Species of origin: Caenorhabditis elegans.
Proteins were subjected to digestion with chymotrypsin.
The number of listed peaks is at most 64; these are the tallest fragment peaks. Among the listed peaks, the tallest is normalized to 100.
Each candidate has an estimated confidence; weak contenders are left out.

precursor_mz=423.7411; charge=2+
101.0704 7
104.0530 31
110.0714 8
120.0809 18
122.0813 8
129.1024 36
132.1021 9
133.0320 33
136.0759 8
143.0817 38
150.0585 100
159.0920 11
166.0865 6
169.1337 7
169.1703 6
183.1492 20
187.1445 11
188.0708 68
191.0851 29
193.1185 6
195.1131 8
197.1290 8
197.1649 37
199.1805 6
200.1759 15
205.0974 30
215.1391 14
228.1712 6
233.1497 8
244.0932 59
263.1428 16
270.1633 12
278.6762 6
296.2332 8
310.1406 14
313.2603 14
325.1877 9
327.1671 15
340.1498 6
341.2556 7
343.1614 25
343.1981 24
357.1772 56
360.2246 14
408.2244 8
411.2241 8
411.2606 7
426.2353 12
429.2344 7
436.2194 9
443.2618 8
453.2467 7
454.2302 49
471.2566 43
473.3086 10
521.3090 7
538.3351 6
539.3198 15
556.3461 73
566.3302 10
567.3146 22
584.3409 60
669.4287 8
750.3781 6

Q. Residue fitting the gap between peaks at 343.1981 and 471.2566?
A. That is a gap of 128.0585, so it matches glutamine (Q) (residue mass 128.0586).

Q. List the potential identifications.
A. KVDQIIM [99%]

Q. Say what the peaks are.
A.
ion	m/z
immonium Q	101.0704
immonium M	104.0530
y1	150.0585
a2	200.1759
b2	228.1712
y2	263.1428
b3-H2O	325.1877
internal VDQ	343.1614
b3	343.1981
internal DQI	357.1772
a4	443.2618
b4-H2O	453.2467
b4-NH3	454.2302
b4	471.2566
a5	556.3461
b5-H2O	566.3302
b5-NH3	567.3146
b5	584.3409

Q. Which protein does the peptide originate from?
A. T-complex protein 1 subunit theta (cct-8, Q9N358), residues 518 to 524.